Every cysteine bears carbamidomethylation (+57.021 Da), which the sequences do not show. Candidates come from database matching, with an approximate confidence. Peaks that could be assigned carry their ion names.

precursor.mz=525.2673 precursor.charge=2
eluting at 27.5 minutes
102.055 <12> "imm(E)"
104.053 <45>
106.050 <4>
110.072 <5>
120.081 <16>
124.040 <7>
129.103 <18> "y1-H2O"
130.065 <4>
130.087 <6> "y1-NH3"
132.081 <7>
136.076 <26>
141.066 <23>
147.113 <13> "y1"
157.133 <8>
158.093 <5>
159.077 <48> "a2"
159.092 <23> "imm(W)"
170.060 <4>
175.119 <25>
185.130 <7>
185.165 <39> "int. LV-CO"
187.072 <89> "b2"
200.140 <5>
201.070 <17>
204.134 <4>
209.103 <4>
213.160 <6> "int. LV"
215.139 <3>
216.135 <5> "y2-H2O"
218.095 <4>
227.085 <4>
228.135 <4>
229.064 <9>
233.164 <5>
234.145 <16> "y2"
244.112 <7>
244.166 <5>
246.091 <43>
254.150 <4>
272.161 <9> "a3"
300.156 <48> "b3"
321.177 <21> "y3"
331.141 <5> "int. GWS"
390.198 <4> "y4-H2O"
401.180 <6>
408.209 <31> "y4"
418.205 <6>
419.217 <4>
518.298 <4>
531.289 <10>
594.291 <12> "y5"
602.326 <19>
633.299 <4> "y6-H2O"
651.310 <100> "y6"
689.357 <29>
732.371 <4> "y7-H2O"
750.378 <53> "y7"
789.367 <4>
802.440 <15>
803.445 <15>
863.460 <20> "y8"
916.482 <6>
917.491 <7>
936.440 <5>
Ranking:
1. GELVGWSSSK: 99%
Mods: none | Molecular formula: C46H72N12O16 | Monoisotopic mass: 1048.5189 Da | Mass error: +1.1 ppm | Matched intensity: 57% | Precursor neutral mass: 1048.520 Da | Residues whose order the peaks leave open: G1-E2

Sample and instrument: Proteins were proteolysed with trypsin. MS instrument: Q Exactive HF | fragmentation: HCD.